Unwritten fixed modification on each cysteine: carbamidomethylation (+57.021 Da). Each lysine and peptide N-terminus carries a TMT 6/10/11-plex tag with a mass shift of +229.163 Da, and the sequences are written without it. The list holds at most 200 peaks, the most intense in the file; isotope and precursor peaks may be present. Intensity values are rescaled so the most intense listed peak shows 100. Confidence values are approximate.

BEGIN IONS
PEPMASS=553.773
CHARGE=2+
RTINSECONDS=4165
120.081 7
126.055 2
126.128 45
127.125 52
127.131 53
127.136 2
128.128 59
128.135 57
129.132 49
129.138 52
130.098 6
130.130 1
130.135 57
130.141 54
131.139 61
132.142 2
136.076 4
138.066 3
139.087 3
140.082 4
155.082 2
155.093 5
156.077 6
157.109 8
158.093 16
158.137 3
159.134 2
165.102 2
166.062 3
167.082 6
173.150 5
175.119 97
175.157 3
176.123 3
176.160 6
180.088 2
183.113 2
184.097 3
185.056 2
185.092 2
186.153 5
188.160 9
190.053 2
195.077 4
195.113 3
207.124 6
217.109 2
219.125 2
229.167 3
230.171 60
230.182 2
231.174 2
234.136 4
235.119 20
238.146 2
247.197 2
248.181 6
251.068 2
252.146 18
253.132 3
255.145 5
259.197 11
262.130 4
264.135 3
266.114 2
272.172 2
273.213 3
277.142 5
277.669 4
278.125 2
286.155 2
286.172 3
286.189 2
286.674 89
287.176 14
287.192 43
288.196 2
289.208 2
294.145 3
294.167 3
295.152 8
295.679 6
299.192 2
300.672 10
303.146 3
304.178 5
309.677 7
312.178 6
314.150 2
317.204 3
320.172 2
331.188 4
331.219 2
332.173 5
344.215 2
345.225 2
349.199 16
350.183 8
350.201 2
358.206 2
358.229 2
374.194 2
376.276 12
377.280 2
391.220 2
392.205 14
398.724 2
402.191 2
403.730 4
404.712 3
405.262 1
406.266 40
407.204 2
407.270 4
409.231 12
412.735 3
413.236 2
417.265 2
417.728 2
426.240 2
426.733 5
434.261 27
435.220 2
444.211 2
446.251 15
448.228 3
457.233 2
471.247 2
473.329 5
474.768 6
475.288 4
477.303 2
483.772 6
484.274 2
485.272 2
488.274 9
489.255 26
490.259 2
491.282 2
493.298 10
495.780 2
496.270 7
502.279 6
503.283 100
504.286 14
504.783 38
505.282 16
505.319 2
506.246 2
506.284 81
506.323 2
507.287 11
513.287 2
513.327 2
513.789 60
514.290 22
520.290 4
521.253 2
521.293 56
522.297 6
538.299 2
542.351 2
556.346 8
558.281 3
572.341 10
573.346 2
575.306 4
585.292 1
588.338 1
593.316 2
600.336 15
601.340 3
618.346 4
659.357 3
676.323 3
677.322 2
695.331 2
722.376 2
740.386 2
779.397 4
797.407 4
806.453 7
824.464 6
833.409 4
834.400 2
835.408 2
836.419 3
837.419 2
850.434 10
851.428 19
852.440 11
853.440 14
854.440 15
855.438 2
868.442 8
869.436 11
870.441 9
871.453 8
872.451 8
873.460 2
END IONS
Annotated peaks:
immonium F	120.081
reporter	126.128
reporter	127.125
reporter	127.131
reporter	127.136
reporter	128.128
reporter	128.135
reporter	129.132
reporter	129.138
reporter	130.130
reporter	130.135
reporter	130.141
reporter	131.139
reporter 13C	132.142
y1-H2O	157.109
y1-NH3	158.093
y1	175.119
y1 13C	176.123
int(PP)	195.113
int(PH-CO)	207.124
cleaved tag	230.171
cleaved tag 13C	231.174
int(PH)	235.119
a1	259.197
b1	287.192
b1 13C	288.196
y2-H2O	294.167
y2-NH3	295.152
y2	312.178
int(PPH)	332.173
y3-H2O	391.220
y3-NH3	392.205
a2	406.266
a2 13C	407.270
y3	409.231
b6-H3PO4^2	417.728
b2	434.261
y4-H2O	488.274
y4-NH3	489.255
y4-NH3 13C	490.259
b3-H3PO4	503.283
b3-H3PO4 13C	504.286
p-H3PO4^2	504.783
p-H3PO4^2 13C	505.282
y4	506.284
y4 13C	507.287
y5-H3PO4	575.306
b4-H3PO4	600.336
b4-H3PO4 13C	601.340
y6-H3PO4	722.376
Proposed peptide: GFS[Phospho]PPHR
Certainty: 99%
Could also be: nothing close
Modified residues: phosphorylation on S3
Chemical formula: C44[13C]4H73N13[15N]O14P
Explained intensity: 60%
Protein: Serine/threonine-protein phosphatase 2B catalytic subunit beta isoform (Ppp3cb, P48453)
Residues the ladder does not order: none

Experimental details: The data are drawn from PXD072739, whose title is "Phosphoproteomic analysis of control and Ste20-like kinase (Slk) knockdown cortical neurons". Species: Mus musculus. Experimental condition: material: cultured cortical neurons; time: 14-15 days in vitro; medium: Basal Medium Eagle with B-27, FBS, glucose, L-glutamine; extract: phosphopeptide enrichment; mixed conditions: control vector (channels 126-128C) and Slk knockdown shRNA (channels 129N-131). Proteins were proteolysed with trypsin. MS2 spectra: HCD, acquired on Q Exactive.